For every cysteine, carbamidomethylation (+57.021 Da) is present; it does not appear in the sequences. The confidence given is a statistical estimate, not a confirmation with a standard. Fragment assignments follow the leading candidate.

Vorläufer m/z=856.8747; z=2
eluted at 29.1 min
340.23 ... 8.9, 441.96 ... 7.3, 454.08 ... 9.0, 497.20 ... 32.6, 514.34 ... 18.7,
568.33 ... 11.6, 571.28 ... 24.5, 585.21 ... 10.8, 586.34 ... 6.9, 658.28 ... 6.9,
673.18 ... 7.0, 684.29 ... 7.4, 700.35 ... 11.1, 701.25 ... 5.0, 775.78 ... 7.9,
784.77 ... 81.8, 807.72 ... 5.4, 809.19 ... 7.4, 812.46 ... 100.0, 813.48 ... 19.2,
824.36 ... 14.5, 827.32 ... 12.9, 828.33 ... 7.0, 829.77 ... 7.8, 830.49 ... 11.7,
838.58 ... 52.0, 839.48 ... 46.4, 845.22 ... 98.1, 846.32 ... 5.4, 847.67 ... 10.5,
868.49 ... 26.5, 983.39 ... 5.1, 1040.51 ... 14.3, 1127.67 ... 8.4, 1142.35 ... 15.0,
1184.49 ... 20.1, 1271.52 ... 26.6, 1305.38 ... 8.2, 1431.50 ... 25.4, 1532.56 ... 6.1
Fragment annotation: y4 (571.28), y5 +E (700.35), y7 +PA (868.49), y8 +D (983.39), y9 +G (1040.51), y10 +S (1127.67), y11 +G (1184.49), y12 +S (1271.52), y13 +C (1431.50), y14++ +H (784.77), b4 (441.96), b7 +SGS (673.18), b9 +GD (845.22), b12 +PAE (1142.35), b13 +Y (1305.38), b15 +NL (1532.56), y14-H2O++ (775.78), b9-H2O (827.32), parent-H2O++ (847.67), y5 iso1 (701.25), b9 iso1 (846.32)
Peptide call: GSHCSGSGDPAEYNLR[Label:13C(6)]
Probability: 99%
Alternative assignments: none in contention
Modifications: a heavy SILAC label on R16; Calculated monoisotopic mass: 1711.7316 Da; Matched intensity: 53%; Backbone bonds with an ion: 12 of 15; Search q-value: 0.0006; Observed mass: 1711.735 Da

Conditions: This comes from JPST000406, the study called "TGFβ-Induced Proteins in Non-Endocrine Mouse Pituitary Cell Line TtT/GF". Sampled organism(s): Mus musculus. Experimental condition: strain: TtT/GF; material: cultured cells; silac mix: vehicle (light) and TGFβ (heavy); fraction: fraction 9. The protease here was trypsin. These spectra were measured on LTQ Orbitrap. Low-resolution MS/MS; allow 0.5 m/z on fragment masses.